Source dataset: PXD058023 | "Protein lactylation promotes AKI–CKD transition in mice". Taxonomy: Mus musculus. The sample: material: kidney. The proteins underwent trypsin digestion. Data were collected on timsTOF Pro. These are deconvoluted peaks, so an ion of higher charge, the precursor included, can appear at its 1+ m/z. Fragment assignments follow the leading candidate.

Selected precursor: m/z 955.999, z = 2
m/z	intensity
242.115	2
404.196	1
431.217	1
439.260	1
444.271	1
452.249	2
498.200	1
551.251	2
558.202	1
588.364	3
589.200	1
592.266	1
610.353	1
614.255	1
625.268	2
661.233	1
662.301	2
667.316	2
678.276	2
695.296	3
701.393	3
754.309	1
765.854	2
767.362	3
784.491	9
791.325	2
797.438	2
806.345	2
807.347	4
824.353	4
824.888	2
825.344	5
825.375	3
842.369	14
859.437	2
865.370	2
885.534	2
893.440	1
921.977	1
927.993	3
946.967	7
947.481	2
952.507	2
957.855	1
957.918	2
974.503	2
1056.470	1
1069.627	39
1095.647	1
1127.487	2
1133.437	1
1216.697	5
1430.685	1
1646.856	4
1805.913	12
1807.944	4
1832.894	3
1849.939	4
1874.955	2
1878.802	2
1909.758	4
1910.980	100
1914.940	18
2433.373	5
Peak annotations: 588.364: y4; 784.491: y6 +PV; 885.534: y7 +T; 1069.627: y9 +PS; 1216.697: y10 +F; 701.393: y12^2 +NA; 695.296: b7; 842.369: b8 +F; 1127.487: b11 +PST; 242.115: b3-H2O; 678.276: b7-NH3; 824.353: b8-H2O; 825.344: b8-NH3; 947.481: p-NH3^2; 1910.980: p
Top candidate: ASTYSNAFPSTPVNKLK(hib)
Confidence in the match: 30%
Also possible: ASTYSNAFPSTPVNK(hib)LK (prob. 10%); other (prob. 60%)
The site of the modification is ambiguous.
Observed mass: 1909.983 Da